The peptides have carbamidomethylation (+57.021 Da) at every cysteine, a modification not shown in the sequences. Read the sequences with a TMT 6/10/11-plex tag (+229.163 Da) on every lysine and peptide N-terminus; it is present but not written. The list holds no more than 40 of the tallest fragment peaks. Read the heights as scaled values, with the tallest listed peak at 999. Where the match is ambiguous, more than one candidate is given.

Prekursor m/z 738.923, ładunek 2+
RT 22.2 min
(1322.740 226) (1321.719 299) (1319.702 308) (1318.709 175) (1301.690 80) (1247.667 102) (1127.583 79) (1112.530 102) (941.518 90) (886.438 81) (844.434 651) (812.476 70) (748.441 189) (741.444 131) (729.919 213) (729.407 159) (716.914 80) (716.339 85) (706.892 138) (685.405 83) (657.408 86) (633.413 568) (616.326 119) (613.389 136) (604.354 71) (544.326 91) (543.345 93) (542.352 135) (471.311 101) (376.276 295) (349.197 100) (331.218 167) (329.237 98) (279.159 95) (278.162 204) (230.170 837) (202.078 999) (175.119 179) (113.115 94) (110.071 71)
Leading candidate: GGGGTGLN(deam)GSIK
Confidence in the match: about even, 55%
Also possible: other - about even, 45%
Fragment matches:
mz,ion
230.170,intact tag
376.276,y_1
616.326,b_6
633.413,y_4
729.407,b_7
729.919,p-H2O++
748.441,y_5
844.434,b_8

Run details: The sample originates from Chryseobacterium sp. P567. The sample: strain: WX1; material: cells; time: 24 h; medium: doxycycline degradation medium. Peptides were generated by digestion with trypsin. The fragmentation method was HCD, and the measurements were made on Orbitrap Exploris 480.